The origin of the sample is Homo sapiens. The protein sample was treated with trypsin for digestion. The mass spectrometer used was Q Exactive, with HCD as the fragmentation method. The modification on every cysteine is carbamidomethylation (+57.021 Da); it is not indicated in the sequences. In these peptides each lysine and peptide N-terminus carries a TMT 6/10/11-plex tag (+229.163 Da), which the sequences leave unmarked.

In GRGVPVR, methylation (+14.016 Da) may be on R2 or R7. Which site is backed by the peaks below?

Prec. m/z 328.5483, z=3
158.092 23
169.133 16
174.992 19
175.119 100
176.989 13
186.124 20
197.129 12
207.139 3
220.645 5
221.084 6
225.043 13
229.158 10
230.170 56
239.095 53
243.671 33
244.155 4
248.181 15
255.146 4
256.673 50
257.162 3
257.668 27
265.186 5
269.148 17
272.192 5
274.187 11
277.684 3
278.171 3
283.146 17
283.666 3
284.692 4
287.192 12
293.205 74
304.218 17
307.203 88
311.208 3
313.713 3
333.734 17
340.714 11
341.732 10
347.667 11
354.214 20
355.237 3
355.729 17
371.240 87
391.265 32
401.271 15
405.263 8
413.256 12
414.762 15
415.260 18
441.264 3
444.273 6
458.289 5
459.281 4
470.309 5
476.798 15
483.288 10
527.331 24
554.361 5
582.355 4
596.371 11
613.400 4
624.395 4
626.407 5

Assigned site R2: GR(me)GVPVR. y1+ at 175.119, b4++ at 307.203 and y3+ at 371.240 can be matched with the modification on R2, but not with it on R7.

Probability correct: 0.90
Identified fragments:
175.12: y1+
274.19: y2+
371.24: y3+
186.12: y3++
470.31: y4+
527.33: y5+
287.19: b1+
229.16: b2++
257.67: b3++
613.40: b4+
307.20: b4++
355.73: b5++
405.26: b6++
158.09: y1-NH3+
257.16: y2-NH3+
354.21: y3-NH3+
340.71: y6-NH3++
220.65: b2-NH3++
596.37: b4-NH3+
169.13: int VP-CO
197.13: int VP
230.17: tag ion